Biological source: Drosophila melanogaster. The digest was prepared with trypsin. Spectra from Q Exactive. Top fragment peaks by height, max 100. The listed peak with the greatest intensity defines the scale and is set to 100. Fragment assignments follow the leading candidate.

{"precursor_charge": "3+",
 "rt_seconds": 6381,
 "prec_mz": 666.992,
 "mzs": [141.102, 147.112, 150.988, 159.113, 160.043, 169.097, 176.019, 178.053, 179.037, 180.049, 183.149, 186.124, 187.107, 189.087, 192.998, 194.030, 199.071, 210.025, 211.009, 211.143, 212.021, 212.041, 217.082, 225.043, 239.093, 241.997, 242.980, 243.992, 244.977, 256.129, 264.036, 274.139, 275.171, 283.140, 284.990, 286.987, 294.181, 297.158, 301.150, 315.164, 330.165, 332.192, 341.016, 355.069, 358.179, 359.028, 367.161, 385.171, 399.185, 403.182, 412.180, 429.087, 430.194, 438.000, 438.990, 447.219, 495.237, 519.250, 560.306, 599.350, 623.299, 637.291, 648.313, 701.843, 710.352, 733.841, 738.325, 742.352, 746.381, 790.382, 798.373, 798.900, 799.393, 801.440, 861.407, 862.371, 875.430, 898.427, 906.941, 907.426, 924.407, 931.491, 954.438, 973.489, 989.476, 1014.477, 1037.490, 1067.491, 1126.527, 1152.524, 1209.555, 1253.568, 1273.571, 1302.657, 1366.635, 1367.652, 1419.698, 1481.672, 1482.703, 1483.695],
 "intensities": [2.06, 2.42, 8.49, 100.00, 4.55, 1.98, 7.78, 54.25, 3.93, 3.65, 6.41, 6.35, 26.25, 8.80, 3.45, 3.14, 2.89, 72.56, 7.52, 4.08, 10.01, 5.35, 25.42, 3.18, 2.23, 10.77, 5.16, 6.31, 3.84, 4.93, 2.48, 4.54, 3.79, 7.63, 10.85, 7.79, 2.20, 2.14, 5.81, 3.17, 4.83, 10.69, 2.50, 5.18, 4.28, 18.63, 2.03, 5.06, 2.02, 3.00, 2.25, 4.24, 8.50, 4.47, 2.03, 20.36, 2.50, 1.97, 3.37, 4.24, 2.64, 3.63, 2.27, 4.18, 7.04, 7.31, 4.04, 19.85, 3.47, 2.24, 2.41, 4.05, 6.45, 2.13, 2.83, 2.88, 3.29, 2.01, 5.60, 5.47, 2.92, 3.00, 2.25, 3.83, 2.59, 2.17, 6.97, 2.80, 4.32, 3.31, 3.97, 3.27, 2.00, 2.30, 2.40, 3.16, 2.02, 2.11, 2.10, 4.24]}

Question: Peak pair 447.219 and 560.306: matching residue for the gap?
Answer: The separation is 113.087, consistent with leucine or isoleucine (L/I) at residue mass 113.084.

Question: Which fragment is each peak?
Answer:
| m/z | ion |
|---|---|
| 159.11 | a2+ |
| 169.10 | b2-H2O+ |
| 187.11 | b2+ |
| 256.13 | b3-H2O+ |
| 274.14 | b3+ |
| 315.16 | y3-H2O+ |
| 330.17 | SEL internal |
| 358.18 | PIM(ox) internal |
| 385.17 | b4-H2O+ |
| 403.18 | b4+ |
| 430.19 | y4-NH3+ |
| 447.22 | y4+ |
| 495.24 | y8++ |
| 560.31 | y5+ |
| 623.30 | PIM(ox)HQ internal |
| 637.29 | y10++ |
| 710.35 | y12-CH4SO++ |
| 733.84 | y12-NH3++ |
| 738.33 | PIM(ox)HQD internal |
| 742.35 | y12++ |
| 746.38 | y6+ |
| 790.38 | y13-NH3++ |
| 798.90 | y13++ |
| 861.41 | y7+ |
| 898.43 | y15-NH3++ |
| 906.94 | y15++ |
| 989.48 | y8+ |
| 1126.53 | y9+ |
| 1209.56 | y10-CH4SO+ |
| 1273.57 | y10+ |
| 1419.70 | y12-CH4SO+ |
| 1483.70 | y12+ |

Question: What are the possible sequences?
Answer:
1) SVSELPIM(ox)HQDWLNGKE (confidence 98%)

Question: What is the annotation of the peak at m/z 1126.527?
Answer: The ion y9+ accounts for m/z 1126.527: the last 9 residues (HQDWLNGKE), charge 1+.